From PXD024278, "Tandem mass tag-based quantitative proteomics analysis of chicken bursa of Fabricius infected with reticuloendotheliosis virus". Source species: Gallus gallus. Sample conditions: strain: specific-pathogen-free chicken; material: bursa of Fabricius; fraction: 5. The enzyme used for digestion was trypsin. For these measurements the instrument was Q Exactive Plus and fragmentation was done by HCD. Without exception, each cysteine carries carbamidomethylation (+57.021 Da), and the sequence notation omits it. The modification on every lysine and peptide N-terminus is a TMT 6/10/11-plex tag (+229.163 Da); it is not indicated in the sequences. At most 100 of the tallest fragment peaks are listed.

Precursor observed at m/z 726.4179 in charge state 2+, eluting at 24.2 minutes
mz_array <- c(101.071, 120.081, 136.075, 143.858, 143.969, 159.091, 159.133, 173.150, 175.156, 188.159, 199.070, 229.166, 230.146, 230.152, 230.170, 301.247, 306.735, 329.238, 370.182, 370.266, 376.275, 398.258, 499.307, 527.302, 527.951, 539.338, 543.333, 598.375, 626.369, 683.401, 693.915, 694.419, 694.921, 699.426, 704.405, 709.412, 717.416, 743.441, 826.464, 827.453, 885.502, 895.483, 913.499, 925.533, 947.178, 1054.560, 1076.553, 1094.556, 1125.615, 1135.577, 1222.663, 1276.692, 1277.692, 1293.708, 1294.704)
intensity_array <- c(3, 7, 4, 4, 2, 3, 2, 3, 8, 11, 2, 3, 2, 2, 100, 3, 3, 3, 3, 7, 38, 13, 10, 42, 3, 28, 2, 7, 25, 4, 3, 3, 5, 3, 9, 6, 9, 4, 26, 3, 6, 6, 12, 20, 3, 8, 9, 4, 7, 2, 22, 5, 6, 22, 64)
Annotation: 230.17 is intact tag, 527.30 is b3, 376.28 is y1, 539.34 is y2, 826.46 is y4, 626.37 is b4, 925.53 is y5, 398.26 is b2, 913.50 is b6, 499.31 is a3, 1076.55 is b7, 717.42 is prec-18^2+, 370.27 is a2, 1125.62 is y7, 598.38 is a4, 895.48 is b6-18, 709.41 is b5-18, 885.50 is a6, 136.08 is immonium Y, 159.09 is immonium W
Possible identities:
#1 PAEVTWYK (prob. 0.99)
PTMs: only the fixed ones | Monoisotopic mass: 1450.8226 Da | Intensity explained: 62% | Cleavages seen: 6 of 7 | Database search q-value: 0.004 | Protein: Ig-like domain-containing protein (A0A8V0XEJ0) | Location: 210-217